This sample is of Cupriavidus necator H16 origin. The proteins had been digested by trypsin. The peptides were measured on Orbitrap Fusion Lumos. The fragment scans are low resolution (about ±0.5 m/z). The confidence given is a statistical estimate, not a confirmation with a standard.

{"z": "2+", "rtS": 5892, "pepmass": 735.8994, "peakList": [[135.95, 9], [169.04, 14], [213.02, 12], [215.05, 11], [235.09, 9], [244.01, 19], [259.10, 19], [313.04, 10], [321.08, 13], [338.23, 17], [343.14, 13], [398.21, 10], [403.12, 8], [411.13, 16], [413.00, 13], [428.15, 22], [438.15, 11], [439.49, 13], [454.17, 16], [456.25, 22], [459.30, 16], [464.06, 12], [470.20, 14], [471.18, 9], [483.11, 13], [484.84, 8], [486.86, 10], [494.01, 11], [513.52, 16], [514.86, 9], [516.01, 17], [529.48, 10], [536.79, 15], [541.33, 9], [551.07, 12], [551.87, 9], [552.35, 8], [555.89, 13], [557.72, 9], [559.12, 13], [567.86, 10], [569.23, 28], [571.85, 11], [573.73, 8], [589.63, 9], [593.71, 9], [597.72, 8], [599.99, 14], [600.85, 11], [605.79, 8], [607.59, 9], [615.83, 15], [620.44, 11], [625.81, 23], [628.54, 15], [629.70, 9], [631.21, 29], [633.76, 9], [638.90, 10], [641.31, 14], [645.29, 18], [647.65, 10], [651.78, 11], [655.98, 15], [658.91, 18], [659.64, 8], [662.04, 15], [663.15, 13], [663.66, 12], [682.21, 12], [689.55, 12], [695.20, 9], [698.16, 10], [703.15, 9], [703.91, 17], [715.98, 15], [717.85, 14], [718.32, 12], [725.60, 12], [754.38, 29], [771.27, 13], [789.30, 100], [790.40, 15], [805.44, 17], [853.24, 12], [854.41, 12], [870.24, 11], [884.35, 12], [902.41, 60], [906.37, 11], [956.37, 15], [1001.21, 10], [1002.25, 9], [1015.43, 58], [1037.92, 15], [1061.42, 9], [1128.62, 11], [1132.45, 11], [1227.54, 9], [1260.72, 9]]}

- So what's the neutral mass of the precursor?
  The calculation (m/z − 1.00728) × 2 returns 1469.784 Da.

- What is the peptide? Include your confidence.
  - GADVLLLGTGDGVQR (confident)

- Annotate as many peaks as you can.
  b3 at 244.01, b4 at 343.14, a5 at 428.15, b5-H2O at 438.15, b5 at 456.25, y4 at 459.30, b6 at 569.23, y6 at 631.21, y8-H2O at 771.27, y8 at 789.30, y8 isotope at 790.40, y9-H2O at 884.35, y9 at 902.41, y10 at 1015.43, y11 at 1128.62, y12 at 1227.54

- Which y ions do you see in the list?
  y4, y6, y8, y9, y10, y11 and y12.

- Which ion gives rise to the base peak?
  At m/z 789.30 the ion is y8, which denotes the last 8 residues (GTGDGVQR), charge 1+.

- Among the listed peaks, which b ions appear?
  b3, b4, b5 and b6.

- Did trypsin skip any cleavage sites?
  The peptide contains none.